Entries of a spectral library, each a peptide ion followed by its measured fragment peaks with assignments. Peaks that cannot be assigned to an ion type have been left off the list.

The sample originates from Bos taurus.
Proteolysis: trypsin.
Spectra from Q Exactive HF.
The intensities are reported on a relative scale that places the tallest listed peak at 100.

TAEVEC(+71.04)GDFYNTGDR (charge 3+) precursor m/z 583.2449
136.076;100 immonium Y
145.097;33 a(2)
173.092;40 b(2)
175.119;71 y(1)
302.134;31 b(3)
347.102;23 int. C(+71.04)GD
347.168;20 y(3)
401.203;18 b(4)
448.216;33 y(4)
512.232;35 b(5)-H2O
530.249;13 b(5)
544.252;14 y(5)-H2O
545.235;23 y(5)-NH3
562.258;73 y(5)
708.299;16 y(6)-NH3
725.317;67 y(6)
872.391;20 y(7)
876.343;14 b(8)
Conf.: firm, 99%

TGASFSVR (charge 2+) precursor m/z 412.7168
60.045;7 immonium S
72.081;30 immonium V
74.060;68 a(1)
120.081;20 immonium F
131.081;36 a(2)
141.065;7 b(2)-H2O
158.091;6 y(1)-NH3
159.076;100 b(2)
175.119;28 y(1)
230.112;14 b(3)
289.157;9 y(5)-H2O^2+
353.185;9 y(7)-H2O^2+
361.217;18 y(3)
403.706;6 p-H2O^2+
508.289;27 y(4)
595.317;54 y(5)
666.355;21 y(6)
723.374;23 y(7)
Conf.: firm, 99%